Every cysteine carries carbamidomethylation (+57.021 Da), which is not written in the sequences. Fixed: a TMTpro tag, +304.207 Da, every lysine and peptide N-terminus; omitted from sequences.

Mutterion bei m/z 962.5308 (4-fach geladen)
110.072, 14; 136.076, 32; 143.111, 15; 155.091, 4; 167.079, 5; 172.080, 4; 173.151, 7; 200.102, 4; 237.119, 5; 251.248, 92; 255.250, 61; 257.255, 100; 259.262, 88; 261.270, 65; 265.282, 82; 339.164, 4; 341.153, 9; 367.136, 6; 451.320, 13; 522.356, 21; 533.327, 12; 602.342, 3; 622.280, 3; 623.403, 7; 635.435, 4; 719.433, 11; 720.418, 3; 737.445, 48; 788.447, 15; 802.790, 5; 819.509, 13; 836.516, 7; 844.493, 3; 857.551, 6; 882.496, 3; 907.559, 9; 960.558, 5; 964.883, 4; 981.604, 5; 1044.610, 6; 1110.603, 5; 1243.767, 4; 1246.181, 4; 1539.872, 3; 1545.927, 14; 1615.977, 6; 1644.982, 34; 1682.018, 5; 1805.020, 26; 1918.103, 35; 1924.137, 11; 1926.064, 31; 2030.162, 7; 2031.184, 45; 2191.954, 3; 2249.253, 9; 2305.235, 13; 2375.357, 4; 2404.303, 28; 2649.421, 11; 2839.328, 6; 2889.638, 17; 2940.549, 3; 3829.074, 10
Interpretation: IDPSAPLDKVCLLGCGVSTGYGAAVNTAK
P(correct): 99%
Modifications: only the fixed ones | Bonds covered: 18 of 28 | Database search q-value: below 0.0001 | Residues the ladder does not order: I1-D2, P3-A5, P6-K9, C15-G16, T19-G20, Y21-A23
What each peak is:
110.072, 14 "?"; 136.076, 32 "imm. Y"; 143.111, 15 "?"; 155.091, 4 "?"; 167.079, 5 "?"; 172.080, 4 "?"; 173.151, 7 "?"; 200.102, 4 "GAA internal"; 237.119, 5 "?"; 251.248, 92 "?"; 255.250, 61 "?"; 257.255, 100 "?"; 259.262, 88 "?"; 261.270, 65 "?"; 265.282, 82 "?"; 339.164, 4 "?"; 341.153, 9 "?"; 367.136, 6 "?"; 451.320, 13 "y1"; 522.356, 21 "y2"; 533.327, 12 "b2"; 602.342, 3 "?"; 622.280, 3 "?"; 623.403, 7 "y3"; 635.435, 4 "?"; 719.433, 11 "y4-H2O"; 720.418, 3 "y4-NH3"; 737.445, 48 "y4"; 788.447, 15 "b5"; 802.790, 5 "?"; 819.509, 13 "?"; 836.516, 7 "y5"; 844.493, 3 "?"; 857.551, 6 "?"; 882.496, 3 "?"; 907.559, 9 "y6"; 960.558, 5 "?"; 964.883, 4 "?"; 981.604, 5 "?"; 1044.610, 6 "b14 2+"; 1110.603, 5 "?"; 1243.767, 4 "?"; 1246.181, 4 "b18 2+"; 1539.872, 3 "?"; 1545.927, 14 "b9"; 1615.977, 6 "?"; 1644.982, 34 "b10"; 1682.018, 5 "?"; 1805.020, 26 "b11"; 1918.103, 35 "b12"; 1924.137, 11 "?"; 1926.064, 31 "?"; 2030.162, 7 "?"; 2031.184, 45 "b13"; 2191.954, 3 "?"; 2249.253, 9 "?"; 2305.235, 13 "b16"; 2375.357, 4 "?"; 2404.303, 28 "b17"; 2649.421, 11 "b20"; 2839.328, 6 "?"; 2889.638, 17 "?"; 2940.549, 3 "b23"; 3829.074, 10 "?"

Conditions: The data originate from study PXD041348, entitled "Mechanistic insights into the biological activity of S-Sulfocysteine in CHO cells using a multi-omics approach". The sample was obtained from Cricetulus griseus. Experimental condition: run type: fraction series; strain: CHO-K1 GS; material: cells; extract: tryptic peptides, high pH reversed-phase fraction; fraction: fraction 4. Digestion: trypsin. Analysis was carried out on timsTOF Pro.